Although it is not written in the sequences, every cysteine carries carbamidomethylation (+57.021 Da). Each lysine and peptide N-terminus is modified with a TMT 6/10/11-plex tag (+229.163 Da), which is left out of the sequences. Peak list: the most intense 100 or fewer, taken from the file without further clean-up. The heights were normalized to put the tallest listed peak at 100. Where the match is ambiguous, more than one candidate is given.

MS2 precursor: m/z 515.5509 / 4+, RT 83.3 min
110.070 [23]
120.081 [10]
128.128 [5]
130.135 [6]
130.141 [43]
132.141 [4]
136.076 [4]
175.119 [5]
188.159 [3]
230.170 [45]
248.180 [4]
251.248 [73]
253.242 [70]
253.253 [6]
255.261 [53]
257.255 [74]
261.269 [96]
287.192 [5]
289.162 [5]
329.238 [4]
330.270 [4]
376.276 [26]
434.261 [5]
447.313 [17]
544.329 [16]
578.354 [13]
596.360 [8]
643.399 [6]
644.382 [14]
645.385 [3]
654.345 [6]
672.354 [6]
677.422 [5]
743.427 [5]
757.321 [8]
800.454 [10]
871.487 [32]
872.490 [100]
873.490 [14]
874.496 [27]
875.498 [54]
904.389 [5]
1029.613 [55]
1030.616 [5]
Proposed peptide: VISDKHEDVMAK (probable)
Elemental formula: C82[13C]12H158N19[15N]3O26S; Theoretical neutral mass: 2058.1752 Da; Error: -0.3 ppm; Intensity explained: 21%; Bonds covered: 6 of 11; Protein: 26S proteasome regulatory subunit N2 (MGAL_10B062801, A0A8B6GSK5); Taxon: Mytilus galloprovincialis
Matched peaks:
376.276 → y1 +K
447.313 → y2 +A
578.354 → y3 +M
677.422 → y4 +V
329.238 → b1 +V
644.382 → b4 +ISD
110.070 → Imm-H
230.170 → intact tag
128.128 → reporter
130.135 → reporter
130.141 → reporter
645.385 → b4 isotope

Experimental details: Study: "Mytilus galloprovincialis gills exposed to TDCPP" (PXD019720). Origin (species): Mytilus galloprovincialis. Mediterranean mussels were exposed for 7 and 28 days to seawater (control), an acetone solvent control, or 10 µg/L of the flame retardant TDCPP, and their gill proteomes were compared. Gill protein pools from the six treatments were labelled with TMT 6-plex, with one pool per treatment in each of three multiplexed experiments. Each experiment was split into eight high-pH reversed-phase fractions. Peptides were generated by digestion with trypsin. Instrument = LTQ Orbitrap Elite.